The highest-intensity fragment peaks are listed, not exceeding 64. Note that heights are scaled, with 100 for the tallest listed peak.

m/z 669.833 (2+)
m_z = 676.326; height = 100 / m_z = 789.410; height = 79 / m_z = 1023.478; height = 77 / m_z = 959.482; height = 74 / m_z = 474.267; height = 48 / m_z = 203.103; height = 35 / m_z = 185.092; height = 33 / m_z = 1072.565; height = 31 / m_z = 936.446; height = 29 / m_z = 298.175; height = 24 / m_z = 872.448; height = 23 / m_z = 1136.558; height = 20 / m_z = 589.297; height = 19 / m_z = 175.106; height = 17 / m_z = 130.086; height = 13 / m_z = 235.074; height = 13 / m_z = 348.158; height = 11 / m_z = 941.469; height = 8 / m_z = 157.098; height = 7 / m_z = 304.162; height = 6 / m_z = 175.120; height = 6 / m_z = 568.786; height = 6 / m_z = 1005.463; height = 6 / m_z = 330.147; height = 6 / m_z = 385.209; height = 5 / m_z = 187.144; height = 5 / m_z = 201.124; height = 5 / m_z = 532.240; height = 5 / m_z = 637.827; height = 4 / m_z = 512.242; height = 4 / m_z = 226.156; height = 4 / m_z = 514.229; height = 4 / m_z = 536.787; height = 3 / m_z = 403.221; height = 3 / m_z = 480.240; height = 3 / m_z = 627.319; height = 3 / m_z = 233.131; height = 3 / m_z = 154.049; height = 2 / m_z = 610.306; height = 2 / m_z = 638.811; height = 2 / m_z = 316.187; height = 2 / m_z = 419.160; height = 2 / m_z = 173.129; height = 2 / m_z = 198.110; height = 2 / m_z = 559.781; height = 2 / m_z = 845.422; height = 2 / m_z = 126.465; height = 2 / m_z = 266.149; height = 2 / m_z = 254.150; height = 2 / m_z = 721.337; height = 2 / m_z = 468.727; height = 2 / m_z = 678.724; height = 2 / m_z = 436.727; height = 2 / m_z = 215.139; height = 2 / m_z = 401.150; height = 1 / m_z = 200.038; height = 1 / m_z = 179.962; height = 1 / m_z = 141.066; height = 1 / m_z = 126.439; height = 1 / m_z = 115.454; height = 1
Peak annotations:
175.12	y1 +R
304.16	y2 +E
474.27	y4 +GL
589.30	y5 +D
676.33	y6 +S
789.41	y7 +I
936.45	y8 +M(ox)
468.73	y8(2+)
1023.48	y9 +S
512.24	y9(2+)
1136.56	y10 +L
568.79	y10(2+)
203.10	b2 +TT
316.19	b3 +L
403.22	b4 +S
872.45	y8-CH4SO
436.73	y8-CH4SO(2+)
959.48	y9-CH4SO
1005.46	y9-H2O
480.24	y9-CH4SO(2+)
1072.57	y10-CH4SO
536.79	y10-CH4SO(2+)
559.78	y10-H2O(2+)
610.31	y11-H2O(2+)
185.09	b2-H2O
298.18	b3-H2O
385.21	b4-H2O
532.24	b5-H2O
175.11	a2
173.13	internal LS-CO
187.14	internal TL-CO
201.12	internal LS
215.14	internal TL
235.07	internal SM(ox)
330.15	internal LSM(ox)-H2O
348.16	internal LSM(ox)
Candidates, best first:
  TTLSM(ox)ISDGLER (confident, 99%)
Mods: oxidation on M5
Molecular formula: C54H95N15O22S
From protein: Nucleoporin-interacting protein NIC96 (SMACR_02409, A0A8S8ZKL7)
Protein positions: 326-337
Residues whose order the peaks leave open: G9-L10

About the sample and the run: Sample organism: Sordaria macrospora. Recorded for this sample: strain: R19027 (wild type); genotype: wild type; genome: PRJNA391581; material: mycelium; time: 7 days; medium: BMM liquid medium; method: trypsin digestion, pH 8. Digestion enzyme: trypsin.